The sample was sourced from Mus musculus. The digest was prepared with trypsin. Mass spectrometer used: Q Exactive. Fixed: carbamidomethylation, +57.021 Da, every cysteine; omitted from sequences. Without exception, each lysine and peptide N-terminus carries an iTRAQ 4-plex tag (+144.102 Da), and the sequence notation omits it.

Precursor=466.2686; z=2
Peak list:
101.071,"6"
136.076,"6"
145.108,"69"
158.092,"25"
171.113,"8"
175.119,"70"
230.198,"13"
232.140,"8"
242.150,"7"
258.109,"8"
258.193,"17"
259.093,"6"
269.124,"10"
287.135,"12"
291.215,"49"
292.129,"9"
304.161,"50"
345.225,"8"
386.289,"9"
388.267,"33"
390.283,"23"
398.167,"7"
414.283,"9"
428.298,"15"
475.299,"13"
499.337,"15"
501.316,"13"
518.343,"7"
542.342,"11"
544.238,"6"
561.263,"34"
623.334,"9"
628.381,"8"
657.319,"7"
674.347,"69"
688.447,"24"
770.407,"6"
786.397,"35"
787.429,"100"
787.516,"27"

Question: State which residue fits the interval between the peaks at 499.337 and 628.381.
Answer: They sit 129.044 apart, and that matches glutamate (E) (residue mass 129.043).

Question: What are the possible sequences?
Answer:
1. LLGAEER | 90%
2. LAGIEER | 5%

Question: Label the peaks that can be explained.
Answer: y(1) 175.119; y(2) 304.161; y(5) 561.263; y(6) 674.347; b(1) 258.193; b(3) 428.298; b(4) 499.337; b(5) 628.381; y(1)-NH3 158.092; y(2)-NH3 287.135; y(5)-NH3 544.238; y(6)-NH3 657.319; a(1) 230.198; int LGA 242.150; int GAE 258.109; tag ion 145.108

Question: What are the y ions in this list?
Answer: y1, y2, y5 and y6.

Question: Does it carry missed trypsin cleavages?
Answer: Zero missed sites.

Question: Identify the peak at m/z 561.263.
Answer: Peak m/z 561.263 -> y(5): the last 5 residues (GAEER), charge 1+.